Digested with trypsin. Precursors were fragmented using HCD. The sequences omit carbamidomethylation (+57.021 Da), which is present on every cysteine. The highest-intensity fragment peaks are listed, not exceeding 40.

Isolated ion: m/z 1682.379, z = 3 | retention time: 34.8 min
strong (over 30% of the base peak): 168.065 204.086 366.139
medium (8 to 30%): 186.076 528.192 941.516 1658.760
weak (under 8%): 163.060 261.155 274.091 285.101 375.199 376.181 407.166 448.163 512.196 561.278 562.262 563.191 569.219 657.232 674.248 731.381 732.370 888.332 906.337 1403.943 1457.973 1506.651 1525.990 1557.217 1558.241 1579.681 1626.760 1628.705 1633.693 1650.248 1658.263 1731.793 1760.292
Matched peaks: nothing assigned
Candidates, best first: unknown
Neutral mass: 5044.115 Da